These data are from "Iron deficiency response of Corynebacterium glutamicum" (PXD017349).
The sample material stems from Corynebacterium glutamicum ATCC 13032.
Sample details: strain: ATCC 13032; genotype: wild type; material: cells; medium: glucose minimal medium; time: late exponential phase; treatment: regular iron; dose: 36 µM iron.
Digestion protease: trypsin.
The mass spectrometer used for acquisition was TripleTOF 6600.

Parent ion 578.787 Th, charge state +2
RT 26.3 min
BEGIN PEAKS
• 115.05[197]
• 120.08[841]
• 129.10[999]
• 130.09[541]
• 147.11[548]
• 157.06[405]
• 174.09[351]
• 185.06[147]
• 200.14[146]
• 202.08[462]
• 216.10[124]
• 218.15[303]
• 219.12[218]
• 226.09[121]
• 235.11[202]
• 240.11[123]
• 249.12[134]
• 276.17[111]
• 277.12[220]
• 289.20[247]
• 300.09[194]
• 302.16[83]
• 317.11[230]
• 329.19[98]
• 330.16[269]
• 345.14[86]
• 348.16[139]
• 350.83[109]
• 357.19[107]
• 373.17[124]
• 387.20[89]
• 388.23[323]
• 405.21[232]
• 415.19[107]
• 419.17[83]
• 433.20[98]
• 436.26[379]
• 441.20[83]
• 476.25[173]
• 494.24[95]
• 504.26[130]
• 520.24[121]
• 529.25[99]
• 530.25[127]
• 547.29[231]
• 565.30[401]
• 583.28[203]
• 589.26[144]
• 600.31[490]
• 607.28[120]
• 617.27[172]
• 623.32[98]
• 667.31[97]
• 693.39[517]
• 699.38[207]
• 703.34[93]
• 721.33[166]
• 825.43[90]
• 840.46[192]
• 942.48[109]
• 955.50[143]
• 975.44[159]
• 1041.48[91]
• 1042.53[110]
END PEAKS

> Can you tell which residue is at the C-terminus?
Lysine, K.

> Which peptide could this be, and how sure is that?
* NSDFKEFAAK, confident, 99%

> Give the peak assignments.
y1-H2O: 129.10
imm. F: 120.08
y1: 147.11
y1-NH3: 130.09
y6: 693.39
b2: 202.08
y5: 565.30
y4: 436.26
a2: 174.09
y2: 218.15
y3: 289.20
y5-H2O: 547.29
b3: 317.11
internal EF: 277.12
b3-NH3: 300.09
y7: 840.46
internal KEFA: 476.25
b6: 721.33
b2-NH3: 185.06
y2-H2O: 200.14
y8: 955.50
internal EFA: 348.16
internal EF-CO: 249.12
internal FK: 276.17
y9: 1042.53